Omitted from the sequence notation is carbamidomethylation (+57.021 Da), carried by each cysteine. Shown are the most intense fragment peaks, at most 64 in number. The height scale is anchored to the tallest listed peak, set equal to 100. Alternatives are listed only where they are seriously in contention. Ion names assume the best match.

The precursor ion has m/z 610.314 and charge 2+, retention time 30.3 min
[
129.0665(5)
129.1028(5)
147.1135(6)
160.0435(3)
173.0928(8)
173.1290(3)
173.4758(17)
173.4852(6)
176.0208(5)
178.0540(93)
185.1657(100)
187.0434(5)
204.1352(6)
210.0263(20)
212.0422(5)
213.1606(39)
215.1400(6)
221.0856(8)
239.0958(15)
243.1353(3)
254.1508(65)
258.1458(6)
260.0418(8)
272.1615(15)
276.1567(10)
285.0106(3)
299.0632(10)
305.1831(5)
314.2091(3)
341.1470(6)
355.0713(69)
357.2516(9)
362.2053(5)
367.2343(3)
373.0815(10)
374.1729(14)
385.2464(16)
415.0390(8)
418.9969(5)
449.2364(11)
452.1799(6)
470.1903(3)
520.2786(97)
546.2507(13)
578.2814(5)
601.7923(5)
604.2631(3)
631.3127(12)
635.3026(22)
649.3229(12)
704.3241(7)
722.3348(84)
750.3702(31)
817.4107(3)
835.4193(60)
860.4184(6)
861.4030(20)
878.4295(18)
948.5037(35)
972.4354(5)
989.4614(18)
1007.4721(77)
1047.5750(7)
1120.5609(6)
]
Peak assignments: 147.1135 y1, 276.1567 y2, 520.2786 y4, 649.3229 y5, 750.3702 y6, 878.4295 y7, 1007.4721 y8, 1120.5609 y9, 213.1606 b2, 129.1028 y1-18, 258.1458 y2-18, 631.3127 y5-18, 860.4184 y7-18, 861.4030 y7-17, 989.4614 y8-18, 185.1657 a2, 314.2091 a3, 374.1729 int. EPF
Peptide matches: {"VIEQTEPFEK": "very strong"}
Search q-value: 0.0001 | Taxon: Nitratidesulfovibrio vulgaris | Precursor neutral mass: 1218.613 Da

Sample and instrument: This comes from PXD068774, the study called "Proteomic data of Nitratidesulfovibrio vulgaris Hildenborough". Taxonomy: Nitratidesulfovibrio vulgaris str. Hildenborough. Sample details: strain: Hildenborough DSM 644; material: whole cell pellet; treatment: no sulfamethoxazole; dose: 0 µM; medium: hydrogen, acetate, sulfate; time: day 31, late stationary phase; extract: tryptic digest of crude extract. Digestion protease: trypsin. Which instrument and fragmentation? Orbitrap Fusion and HCD.